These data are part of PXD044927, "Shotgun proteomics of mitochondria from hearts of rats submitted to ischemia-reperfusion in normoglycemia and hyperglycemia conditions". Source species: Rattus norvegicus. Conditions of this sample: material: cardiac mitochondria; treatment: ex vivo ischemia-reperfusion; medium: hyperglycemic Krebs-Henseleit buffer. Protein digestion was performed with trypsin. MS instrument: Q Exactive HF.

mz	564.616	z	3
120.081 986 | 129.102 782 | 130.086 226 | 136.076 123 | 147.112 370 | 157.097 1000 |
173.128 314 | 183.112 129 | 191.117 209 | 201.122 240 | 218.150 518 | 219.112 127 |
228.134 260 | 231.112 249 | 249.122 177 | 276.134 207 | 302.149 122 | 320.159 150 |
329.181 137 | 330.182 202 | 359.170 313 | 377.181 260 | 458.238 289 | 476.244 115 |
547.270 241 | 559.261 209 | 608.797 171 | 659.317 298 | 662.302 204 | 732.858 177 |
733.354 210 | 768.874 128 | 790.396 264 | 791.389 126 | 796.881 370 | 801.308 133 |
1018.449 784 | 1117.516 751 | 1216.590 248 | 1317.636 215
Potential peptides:
* VGAFTVVC(nem)KDAEEAK: 99%
PTMs: N-ethylmaleimide on C8
Bond coverage: 13 of 14
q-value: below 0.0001
Source protein: Aspartate aminotransferase, mitochondrial (Got2, P00507)
Residues: 288-302
Precursor neutral mass: 1690.826 Da
Annotated peaks: Imm-F (120.081), a2+ (129.102), y1-NH3+ (130.086), y1+ (147.112), b2+ (157.097), internal-AF-CO (191.117), y2-NH3+ (201.122), y2+ (218.150), internal-AF (219.112), b3+ (228.134), internal-FT-H2O (231.112), internal-FT (249.122), internal-GAF (276.134), internal-AFT-H2O (302.149), internal-AFT (320.159), y3-H2O+ (329.181), internal-GAFT (377.181), b5-H2O+ (458.238), b5+ (476.244), y5+ (547.270), y9++ (559.261), b11++ (608.797), y11++ (659.317), y6+ (662.302), y12++ (732.858), y12++ M+1 (733.354), y7+ (790.396), y14++ (796.881), y8+ (1018.449), y9+ (1117.516), b11+ (1216.590), y11+ (1317.636)